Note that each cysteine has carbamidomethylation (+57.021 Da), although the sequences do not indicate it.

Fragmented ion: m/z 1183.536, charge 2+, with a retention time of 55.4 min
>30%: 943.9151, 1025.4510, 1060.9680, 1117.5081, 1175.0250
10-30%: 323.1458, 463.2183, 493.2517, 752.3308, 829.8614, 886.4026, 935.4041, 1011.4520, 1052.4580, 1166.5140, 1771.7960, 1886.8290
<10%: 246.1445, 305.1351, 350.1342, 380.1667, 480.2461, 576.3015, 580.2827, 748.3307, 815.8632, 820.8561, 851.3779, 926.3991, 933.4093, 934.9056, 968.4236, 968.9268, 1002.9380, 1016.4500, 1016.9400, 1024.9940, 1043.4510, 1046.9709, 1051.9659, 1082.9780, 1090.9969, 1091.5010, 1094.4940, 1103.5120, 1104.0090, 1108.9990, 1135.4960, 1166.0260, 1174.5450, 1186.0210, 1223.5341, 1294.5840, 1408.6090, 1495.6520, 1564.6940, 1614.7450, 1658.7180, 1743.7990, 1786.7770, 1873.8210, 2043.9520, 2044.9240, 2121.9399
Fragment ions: y2 +IN at 246.1445, y4 +YA at 480.2461, y14 at 1614.7450, y16 +GD at 1786.7770, y17 +S at 1873.8210, y20^2 +HGL at 1090.9969, b3 +ANH at 323.1458, b4 +G at 380.1667, b5 +L at 493.2517, b6 +S at 580.2827, b8 +GD at 752.3308, b11 +ARD at 1094.4940, b12 +E at 1223.5341, b13 +A at 1294.5840, b14 +N at 1408.6090, b15 +S at 1495.6520, b15^2 at 748.3307, b16 +Y at 1658.7180, b16^2 at 829.8614, b17 +L at 1771.7960, b17^2 at 886.4026, b18 +D at 1886.8290, b18^2 at 943.9151, b19^2 +Y at 1025.4510, b20^2 +A at 1060.9680, b21^2 +I at 1117.5081, y4-NH3 at 463.2183, b3-H2O at 305.1351, b16-H2O^2 at 820.8561, b18-H2O^2 at 934.9056, b18-NH3^2 at 935.4041, b19-H2O^2 at 1016.4500, b19-NH3^2 at 1016.9400, b20-H2O^2 at 1051.9659, b20-NH3^2 at 1052.4580, b21-NH3^2 at 1108.9990, a17 at 1743.7990, precursor-NH3^2 at 1175.0250, internal DYA at 350.1342, y20^2 isotope at 1091.5010
Candidate peptides:
- ANHGLSGDARDEANSYLDYAIN, probability 0.99
Mods: none; Chemical formula: C99H148N30O38; Theoretical neutral mass: 2365.0571 Da; Explained intensity: 82%; Cleavages seen: 17 of 21; Protein's organism: Synechocystis sp.; Neutral mass: 2365.057 Da; Cleavage: one end was not made by the enzyme

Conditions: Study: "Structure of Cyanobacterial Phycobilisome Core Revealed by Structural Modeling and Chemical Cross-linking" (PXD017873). The sample analysed here came from Synechocystis sp. PCC 6803 substr. GT-S. Sample details: treatment: BS3 chemical cross-linking. Proteolytic enzyme: trypsin. Data acquired on Q Exactive HF.